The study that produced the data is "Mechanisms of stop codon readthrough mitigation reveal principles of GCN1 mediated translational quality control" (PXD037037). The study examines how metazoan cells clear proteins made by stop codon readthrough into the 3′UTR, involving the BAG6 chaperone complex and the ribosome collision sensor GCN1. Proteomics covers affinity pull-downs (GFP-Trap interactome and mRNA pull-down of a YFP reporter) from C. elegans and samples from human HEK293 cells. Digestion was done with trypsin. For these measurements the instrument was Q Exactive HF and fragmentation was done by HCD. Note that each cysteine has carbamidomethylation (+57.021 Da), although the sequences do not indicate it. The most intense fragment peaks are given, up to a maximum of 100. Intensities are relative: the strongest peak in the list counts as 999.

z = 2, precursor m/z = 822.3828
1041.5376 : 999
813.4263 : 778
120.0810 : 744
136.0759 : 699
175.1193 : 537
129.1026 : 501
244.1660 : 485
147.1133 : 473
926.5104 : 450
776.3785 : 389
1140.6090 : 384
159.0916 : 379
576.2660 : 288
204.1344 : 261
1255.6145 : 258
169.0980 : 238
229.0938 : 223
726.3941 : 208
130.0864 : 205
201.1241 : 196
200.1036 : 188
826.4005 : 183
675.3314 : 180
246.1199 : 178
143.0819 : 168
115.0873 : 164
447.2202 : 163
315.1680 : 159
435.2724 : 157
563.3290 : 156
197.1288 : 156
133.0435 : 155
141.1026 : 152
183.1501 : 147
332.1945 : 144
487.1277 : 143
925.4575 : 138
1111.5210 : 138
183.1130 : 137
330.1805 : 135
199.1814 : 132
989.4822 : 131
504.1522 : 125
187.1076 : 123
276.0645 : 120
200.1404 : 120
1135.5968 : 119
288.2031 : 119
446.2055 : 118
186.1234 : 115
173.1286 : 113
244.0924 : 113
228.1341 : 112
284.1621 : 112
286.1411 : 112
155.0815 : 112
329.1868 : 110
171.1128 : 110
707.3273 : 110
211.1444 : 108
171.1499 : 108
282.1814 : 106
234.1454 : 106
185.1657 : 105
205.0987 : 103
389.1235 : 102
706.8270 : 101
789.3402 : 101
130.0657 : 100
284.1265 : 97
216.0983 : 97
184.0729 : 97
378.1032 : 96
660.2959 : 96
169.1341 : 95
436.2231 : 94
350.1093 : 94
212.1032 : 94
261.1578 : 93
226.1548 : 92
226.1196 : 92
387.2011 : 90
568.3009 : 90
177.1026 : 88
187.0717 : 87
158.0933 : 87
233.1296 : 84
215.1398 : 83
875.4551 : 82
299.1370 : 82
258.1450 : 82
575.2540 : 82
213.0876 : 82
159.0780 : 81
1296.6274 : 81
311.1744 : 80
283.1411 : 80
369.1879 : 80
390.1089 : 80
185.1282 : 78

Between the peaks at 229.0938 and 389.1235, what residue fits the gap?
Gap 160.0297: cysteine (C) with carbamidomethylation, residue mass 160.0306.

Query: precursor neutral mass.
Multiplying (m/z − 1.00728) by 2 gives a neutral mass of 1642.751 Da.

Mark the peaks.
  175.1193 y1
  288.2031 y2
  435.2724 y3
  563.3290 y4
  726.3941 y5
  813.4263 y6
  926.5104 y7
  1041.5376 y8
  1140.6090 y9
  229.0938 b3
  389.1235 b4
  504.1522 b5
  158.0933 y1-NH3
  487.1277 b5-NH3
  390.1089 int(NCD)
  120.0810 immonium F
  133.0435 immonium C(cam)
  136.0759 immonium Y

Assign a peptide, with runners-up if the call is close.
GGNCDVDISYQFLR - 99%
Probably co-isolated: LSWM[Oxidation]DAVSVENYSK [z=2] - y1 147.1133, b2 201.1241, y2 234.1454, b3 387.2011, y7 826.4005, y8 925.4575, y10 1111.5210